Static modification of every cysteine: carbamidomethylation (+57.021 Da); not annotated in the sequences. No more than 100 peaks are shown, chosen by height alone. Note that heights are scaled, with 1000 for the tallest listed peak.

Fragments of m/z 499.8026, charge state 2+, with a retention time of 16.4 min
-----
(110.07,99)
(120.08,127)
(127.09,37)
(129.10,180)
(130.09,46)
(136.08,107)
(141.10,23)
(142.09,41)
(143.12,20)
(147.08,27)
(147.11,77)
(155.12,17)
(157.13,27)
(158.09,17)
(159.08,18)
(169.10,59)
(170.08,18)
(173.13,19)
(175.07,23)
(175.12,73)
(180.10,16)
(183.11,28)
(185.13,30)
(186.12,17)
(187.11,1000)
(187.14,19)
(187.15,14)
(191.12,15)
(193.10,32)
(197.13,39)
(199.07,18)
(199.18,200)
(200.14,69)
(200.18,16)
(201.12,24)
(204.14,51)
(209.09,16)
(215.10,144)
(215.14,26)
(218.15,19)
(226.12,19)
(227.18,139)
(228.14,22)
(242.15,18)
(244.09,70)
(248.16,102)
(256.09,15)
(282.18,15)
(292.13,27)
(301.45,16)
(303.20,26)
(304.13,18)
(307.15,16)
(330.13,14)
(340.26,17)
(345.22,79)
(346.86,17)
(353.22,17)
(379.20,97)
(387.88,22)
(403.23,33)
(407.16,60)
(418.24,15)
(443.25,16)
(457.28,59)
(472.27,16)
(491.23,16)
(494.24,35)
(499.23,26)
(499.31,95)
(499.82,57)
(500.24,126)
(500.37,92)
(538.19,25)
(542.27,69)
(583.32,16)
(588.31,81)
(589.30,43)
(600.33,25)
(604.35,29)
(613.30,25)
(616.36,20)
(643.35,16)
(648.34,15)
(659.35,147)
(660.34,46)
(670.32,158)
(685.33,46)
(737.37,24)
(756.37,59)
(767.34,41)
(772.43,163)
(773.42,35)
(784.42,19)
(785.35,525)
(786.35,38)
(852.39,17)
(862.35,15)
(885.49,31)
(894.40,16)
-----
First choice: ILIAGQAGAGK [very strong, 99%]
Molecular formula: C44H79N13O13
Mass error: -1.4 ppm
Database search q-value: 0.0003
Species: Danio rerio
Precursor neutral mass: 997.591 Da
Order not fixed by the main ion series: G5-Q6, A7-A9
Peak identities: 129.10 y1-H2O; 130.09 y1-NH3; 147.11 y1; 186.12 y2-H2O; 187.11 y2-NH3; 199.18 a2; 200.18 a2 13C; 204.14 y2; 227.18 b2; 242.15 internal-IAG; 340.26 b3; 403.23 y5; 588.31 y7; 659.35 y8; 772.43 y9
Probably mixed in: DVDGAYMTK, charge 2, m/z 500.23; its peaks: 215.10 b2; 248.16 y2; 330.13 b3; 379.20 y3; 542.27 y4; 613.30 y5; 670.32 y6; 785.35 y7

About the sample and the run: The sample originates from Danio rerio. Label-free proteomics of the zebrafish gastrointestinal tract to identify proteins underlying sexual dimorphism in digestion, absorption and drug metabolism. Experimental condition: material: gastrointestinal tract. Protein digestion was performed with trypsin. These are HCD spectra acquired on Q Exactive HF.